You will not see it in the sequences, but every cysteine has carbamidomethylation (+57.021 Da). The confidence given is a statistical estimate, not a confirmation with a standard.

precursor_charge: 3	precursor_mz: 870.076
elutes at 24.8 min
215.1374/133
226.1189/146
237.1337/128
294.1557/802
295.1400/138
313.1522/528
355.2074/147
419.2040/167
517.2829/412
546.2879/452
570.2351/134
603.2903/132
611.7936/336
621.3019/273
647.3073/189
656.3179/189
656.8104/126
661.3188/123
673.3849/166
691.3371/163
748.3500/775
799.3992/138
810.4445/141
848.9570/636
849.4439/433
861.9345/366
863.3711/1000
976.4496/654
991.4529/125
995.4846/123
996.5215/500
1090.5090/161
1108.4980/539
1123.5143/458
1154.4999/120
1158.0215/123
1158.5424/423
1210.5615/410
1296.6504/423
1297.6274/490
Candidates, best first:
* VGHVTERTDASSASSFLDSDELER - 0.90
Modifications: none
Calculated monoisotopic mass: 2607.2049 Da
Matched intensity: 49%
Protein match: RNA-binding protein 39 (RBM39, Q14498)
Stretches of unproven order: V1-H3, T5-D9, A10-A13, E21-R24
Labelled peaks:
215.1374/133 <?>
226.1189/146 <?>
237.1337/128 <internal HV>
294.1557/802 <b3>
295.1400/138 <?>
313.1522/528 <?>
355.2074/147 <?>
419.2040/167 <?>
517.2829/412 <?>
546.2879/452 <y4>
570.2351/134 <?>
603.2903/132 <?>
611.7936/336 <b12-18(2+)>
621.3019/273 <?>
647.3073/189 <b13-18(2+)>
656.3179/189 <b13(2+)>
656.8104/126 <?>
661.3188/123 <y5>
673.3849/166 <?>
691.3371/163 <?>
748.3500/775 <y6>
799.3992/138 <?>
810.4445/141 <?>
848.9570/636 <?>
849.4439/433 <?>
861.9345/366 <?>
863.3711/1000 <y7>
976.4496/654 <y8>
991.4529/125 <?>
995.4846/123 <b9>
996.5215/500 <?>
1090.5090/161 <?>
1108.4980/539 <y20(2+)>
1123.5143/458 <y9>
1154.4999/120 <?>
1158.0215/123 <y21(2+)>
1158.5424/423 <?>
1210.5615/410 <y10>
1296.6504/423 <?>
1297.6274/490 <?>

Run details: The sample is from Homo sapiens. Sample conditions: material: lung tissue; clinical group: lung squamous cell carcinoma tumor; method: label-free LC-MS/MS, Q Exactive, basic reversed-phase fractionation; fraction: bRPLC fraction 06. Digestion: trypsin. Method used for fragmentation: HCD.